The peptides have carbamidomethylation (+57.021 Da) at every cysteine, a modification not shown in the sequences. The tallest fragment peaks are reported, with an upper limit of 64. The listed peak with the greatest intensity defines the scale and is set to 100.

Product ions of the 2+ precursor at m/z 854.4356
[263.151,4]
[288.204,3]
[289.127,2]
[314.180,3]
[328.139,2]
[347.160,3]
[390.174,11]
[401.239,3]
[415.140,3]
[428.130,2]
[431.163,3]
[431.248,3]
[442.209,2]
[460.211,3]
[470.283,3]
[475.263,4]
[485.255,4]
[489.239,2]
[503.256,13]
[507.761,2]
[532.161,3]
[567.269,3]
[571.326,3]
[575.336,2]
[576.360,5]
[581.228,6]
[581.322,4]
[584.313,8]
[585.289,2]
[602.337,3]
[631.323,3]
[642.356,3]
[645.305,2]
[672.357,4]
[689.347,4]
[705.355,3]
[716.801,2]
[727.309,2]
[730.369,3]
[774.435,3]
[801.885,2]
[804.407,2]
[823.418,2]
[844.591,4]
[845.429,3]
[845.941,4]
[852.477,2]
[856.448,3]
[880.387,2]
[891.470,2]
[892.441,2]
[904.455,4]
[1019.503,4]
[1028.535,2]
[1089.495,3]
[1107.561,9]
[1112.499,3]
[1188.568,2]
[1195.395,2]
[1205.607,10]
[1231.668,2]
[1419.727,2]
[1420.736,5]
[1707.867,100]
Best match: CKTLVSQSNDLSSLR
Certainty: very high
Modifications: only the fixed ones
Chemical formula: C69H122N22O26S
Theoretical neutral mass: 1706.8621 Da
Bond coverage: 10 of 14
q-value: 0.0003
Species: Mus musculus
Precursor neutral mass: 1706.857 Da
Residues whose order the peaks leave open: N9-D10, L11-S13, L14-R15
Peak assignments:
[263.151,4] "n/a"
[288.204,3] "y2"
[289.127,2] "n/a"
[314.180,3] "n/a"
[328.139,2] "n/a"
[347.160,3] "n/a"
[390.174,11] "b3"
[401.239,3] "internal-TLVS"
[415.140,3] "n/a"
[428.130,2] "n/a"
[431.163,3] "n/a"
[431.248,3] "n/a"
[442.209,2] "n/a"
[460.211,3] "n/a"
[470.283,3] "n/a"
[475.263,4] "n/a"
[485.255,4] "b4-H2O"
[489.239,2] "n/a"
[503.256,13] "b4"
[507.761,2] "n/a"
[532.161,3] "n/a"
[567.269,3] "b10^2"
[571.326,3] "n/a"
[575.336,2] "n/a"
[576.360,5] "n/a"
[581.228,6] "n/a"
[581.322,4] "n/a"
[584.313,8] "b5-H2O"
[585.289,2] "n/a"
[602.337,3] "b5"
[631.323,3] "n/a"
[642.356,3] "n/a"
[645.305,2] "n/a"
[672.357,4] "y6-H2O"
[689.347,4] "n/a"
[705.355,3] "n/a"
[716.801,2] "n/a"
[727.309,2] "n/a"
[730.369,3] "n/a"
[774.435,3] "y14^2"
[801.885,2] "n/a"
[804.407,2] "y7"
[823.418,2] "n/a"
[844.591,4] "n/a"
[845.429,3] "prec-H2O^2"
[845.941,4] "prec-NH3^2"
[852.477,2] "n/a"
[856.448,3] "n/a"
[880.387,2] "n/a"
[891.470,2] "y8"
[892.441,2] "n/a"
[904.455,4] "b8"
[1019.503,4] "y9"
[1028.535,2] "n/a"
[1089.495,3] "n/a"
[1107.561,9] "n/a"
[1112.499,3] "n/a"
[1188.568,2] "y11-NH3"
[1195.395,2] "n/a"
[1205.607,10] "y11"
[1231.668,2] "n/a"
[1419.727,2] "y13"
[1420.736,5] "n/a"
[1707.867,100] "prec"

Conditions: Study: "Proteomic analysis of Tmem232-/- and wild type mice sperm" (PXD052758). The sample was taken from Mus musculus. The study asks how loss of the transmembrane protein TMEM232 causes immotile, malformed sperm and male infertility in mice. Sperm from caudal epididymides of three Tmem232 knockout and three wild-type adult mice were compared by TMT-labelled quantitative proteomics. Sample conditions: material: sperm from caudal epididymis; time: 8 weeks old; multiplexed genotypes: Tmem232 knockout and wild type. Protein digestion was performed with trypsin. The instrument used was timsTOF Pro. These are deconvoluted peaks, so an ion of higher charge, the precursor included, can appear at its 1+ m/z.